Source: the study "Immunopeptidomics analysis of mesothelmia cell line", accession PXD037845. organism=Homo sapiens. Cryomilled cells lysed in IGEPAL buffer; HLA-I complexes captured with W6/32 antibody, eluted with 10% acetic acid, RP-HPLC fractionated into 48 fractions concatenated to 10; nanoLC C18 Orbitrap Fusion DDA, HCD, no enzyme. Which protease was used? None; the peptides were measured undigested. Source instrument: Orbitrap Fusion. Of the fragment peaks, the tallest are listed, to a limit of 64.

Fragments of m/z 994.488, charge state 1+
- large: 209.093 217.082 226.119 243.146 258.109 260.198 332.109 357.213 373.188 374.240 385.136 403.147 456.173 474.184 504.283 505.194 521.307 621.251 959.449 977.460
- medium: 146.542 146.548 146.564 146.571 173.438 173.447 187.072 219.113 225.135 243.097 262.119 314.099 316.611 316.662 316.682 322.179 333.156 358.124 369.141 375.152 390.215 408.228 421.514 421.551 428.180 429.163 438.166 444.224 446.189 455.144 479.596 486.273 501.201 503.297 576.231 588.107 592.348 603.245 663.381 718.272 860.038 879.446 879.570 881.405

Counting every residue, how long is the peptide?
Peptide length = 9 residues.

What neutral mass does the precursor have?
A neutral mass of 993.481 Da follows from (m/z − 1.00728) × 1.

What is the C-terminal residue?
L/I (leucine or isoleucine).

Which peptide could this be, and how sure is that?
SEDAAFNKI
Confidence in the match: 0.99

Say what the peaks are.
260.198	y2
374.240	y3
521.307	y4
592.348	y5
663.381	y6
217.082	b2
332.109	b3
403.147	b4
474.184	b5
621.251	b6
503.297	y4-H2O
504.283	y4-NH3
385.136	b4-H2O
456.173	b5-H2O
603.245	b6-H2O
718.272	b7-NH3
375.152	a4
446.189	a5
977.460	p-NH3
187.072	int. DA
219.113	int. AF
243.146	int. NK
258.109	int. DAA
262.119	int. FN
333.156	int. AFN
390.215	int. FNK

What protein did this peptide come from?
Ankyrin repeat domain-containing protein 27 (ANKRD27, Q96NW4), residues 234 to 242.